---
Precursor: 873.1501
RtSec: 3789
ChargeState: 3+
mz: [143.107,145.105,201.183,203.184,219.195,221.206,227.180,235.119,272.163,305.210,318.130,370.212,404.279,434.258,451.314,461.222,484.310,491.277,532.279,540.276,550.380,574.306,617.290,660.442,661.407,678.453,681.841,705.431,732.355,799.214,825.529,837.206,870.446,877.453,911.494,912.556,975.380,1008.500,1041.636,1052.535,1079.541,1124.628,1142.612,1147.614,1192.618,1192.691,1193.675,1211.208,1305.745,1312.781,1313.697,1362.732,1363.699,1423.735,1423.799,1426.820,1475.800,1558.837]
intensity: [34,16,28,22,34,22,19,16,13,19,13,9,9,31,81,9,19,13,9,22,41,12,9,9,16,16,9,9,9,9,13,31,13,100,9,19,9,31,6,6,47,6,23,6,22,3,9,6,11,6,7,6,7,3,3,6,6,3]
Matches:
  [iTRAQ8plex]-EGTIGDMAILGITESFQVK[iTRAQ8plex] (very high)
Formula: C102[13C]14H193N27[15N]2O36S | Calculated mass: 2616.4294 Da | Error: -0.4 ppm | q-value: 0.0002 | Residues the ladder does not order: T3-D6, L10-G11, T13-E14
Peak labels:
272.163 internal GTI
318.130 internal TES
434.258 b1
451.314 y1
491.277 b2
550.380 y2
574.306 b3-H2O
661.407 y3-NH3
678.453 y3
825.529 y4
877.453 b6
912.556 y5
1008.500 b7
1079.541 b8
1124.628 y7-H2O
1192.618 b9
1362.732 b11
1475.800 b12
1558.837 b13-H2O

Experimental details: Origin (species): Homo sapiens. Experimental condition: strain: Calu-3; material: cells. Proteins were proteolysed with trypsin. Spectra were acquired on TripleTOF 5600.